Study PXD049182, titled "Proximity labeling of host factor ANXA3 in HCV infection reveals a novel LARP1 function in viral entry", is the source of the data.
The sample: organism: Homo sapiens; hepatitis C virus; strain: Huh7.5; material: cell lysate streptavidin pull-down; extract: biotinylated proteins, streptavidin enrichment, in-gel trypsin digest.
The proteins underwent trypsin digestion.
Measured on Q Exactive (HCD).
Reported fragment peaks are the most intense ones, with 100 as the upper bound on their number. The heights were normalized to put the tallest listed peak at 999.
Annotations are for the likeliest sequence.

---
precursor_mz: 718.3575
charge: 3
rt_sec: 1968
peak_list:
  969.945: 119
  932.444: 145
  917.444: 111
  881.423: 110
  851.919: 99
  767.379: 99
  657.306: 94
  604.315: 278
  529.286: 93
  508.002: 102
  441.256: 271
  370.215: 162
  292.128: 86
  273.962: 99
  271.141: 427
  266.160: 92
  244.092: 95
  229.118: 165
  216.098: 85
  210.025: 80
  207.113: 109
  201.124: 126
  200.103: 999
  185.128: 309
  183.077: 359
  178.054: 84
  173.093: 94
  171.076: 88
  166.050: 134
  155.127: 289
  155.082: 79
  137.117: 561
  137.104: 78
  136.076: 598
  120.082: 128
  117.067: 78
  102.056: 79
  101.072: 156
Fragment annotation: b2 (200.103); imm Y (136.076); y1-18 (137.117); b3 (271.141); b2-17 (183.077); y1 (155.127); y5 (604.315); y4 (441.256); int(DI) (229.118); y3 (370.215); imm Q (101.072); int(IS) (201.124); y7 (881.423); y6 (767.379); y15-17^2 (851.919); y2-17 (266.160); int(YQ) (292.128); int(TN) (216.098)
ID: AQAYQTGK(+8)DISTNYYASQK(+8)
Reliability: strong, 90%
Mods: a heavy SILAC label on K8 and a heavy SILAC label on K19 | Error: +4.6 ppm | Matched intensity: 69% | Protein match: Endoplasmin (HSP90B1, P14625)